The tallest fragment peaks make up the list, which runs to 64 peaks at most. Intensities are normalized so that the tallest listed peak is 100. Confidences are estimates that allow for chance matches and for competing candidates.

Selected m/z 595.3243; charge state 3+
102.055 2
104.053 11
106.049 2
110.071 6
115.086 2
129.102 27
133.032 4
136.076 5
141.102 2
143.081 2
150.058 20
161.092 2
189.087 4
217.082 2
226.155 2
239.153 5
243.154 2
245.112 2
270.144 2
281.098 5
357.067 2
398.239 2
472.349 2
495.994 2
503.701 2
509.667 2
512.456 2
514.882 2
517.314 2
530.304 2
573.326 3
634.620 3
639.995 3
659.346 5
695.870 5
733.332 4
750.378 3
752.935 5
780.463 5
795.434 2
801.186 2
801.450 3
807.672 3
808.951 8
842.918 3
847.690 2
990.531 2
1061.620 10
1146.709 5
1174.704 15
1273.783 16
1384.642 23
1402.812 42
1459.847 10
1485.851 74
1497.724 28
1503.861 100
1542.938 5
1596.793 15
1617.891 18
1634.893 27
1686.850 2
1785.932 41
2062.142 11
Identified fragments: y_1 +M at 150.058, y_2 +M at 281.098, b_9 at 1061.620, b_10 +I at 1174.704, b_11 +V at 1273.783, b_12 +E at 1402.812, b_13 +T at 1503.861, b_14 +M at 1634.893, b_13-H2O at 1485.851, b_14-H2O(2+) at 808.951, a_10 at 1146.709, internal KP at 226.155, immonium E at 102.055, immonium M at 104.053, immonium H at 110.071
Best match: NTLRKPTHIIVETMM (prob. 90%)
Modifications: none; Calculated monoisotopic mass: 1782.9484 Da; Matched intensity: 54%; Bonds covered: 6 of 14; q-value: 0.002; Organism: Bos taurus; Order not shown by the fragments: N1-I9

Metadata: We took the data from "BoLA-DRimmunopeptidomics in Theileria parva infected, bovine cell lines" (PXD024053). The analysed material came from Bos taurus. Undigested sample; no protease applied.